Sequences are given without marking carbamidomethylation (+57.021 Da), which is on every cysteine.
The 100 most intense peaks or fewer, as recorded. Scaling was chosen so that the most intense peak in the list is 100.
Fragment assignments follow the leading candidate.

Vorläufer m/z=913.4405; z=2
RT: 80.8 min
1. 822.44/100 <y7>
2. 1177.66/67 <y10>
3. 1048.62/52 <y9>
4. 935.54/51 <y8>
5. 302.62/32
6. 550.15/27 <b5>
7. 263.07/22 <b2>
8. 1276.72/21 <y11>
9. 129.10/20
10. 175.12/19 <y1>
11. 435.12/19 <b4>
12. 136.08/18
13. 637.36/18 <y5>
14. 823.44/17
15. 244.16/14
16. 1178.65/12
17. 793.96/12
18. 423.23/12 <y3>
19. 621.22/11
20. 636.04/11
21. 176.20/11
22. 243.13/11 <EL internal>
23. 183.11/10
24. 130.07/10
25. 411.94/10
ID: M[Oxidation]DGDDVELLGQTLTFR, very likely, 90%
Theoretical neutral mass: 1824.8564 Da
Error: +5.5 ppm
Protein: Fatty acid synthase subunit beta (ASPBRDRAFT_194025, A0A1L9UV02)
Organism: Aspergillus brasiliensis
Observed mass: 1824.866 Da
Residues the ladder does not order: M1-D2, G3-D4, G10-Q11, T12-L13, T14-F15

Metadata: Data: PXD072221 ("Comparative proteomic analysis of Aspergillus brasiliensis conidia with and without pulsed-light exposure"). Source organism: Aspergillus brasiliensis CBS 101740. Experimental condition: strain: CBS 101740; material: conidia; treatment: pulsed light; dose: 1.24 J/cm2. For digestion, trypsin was used. Spectra were acquired on Q Exactive HF.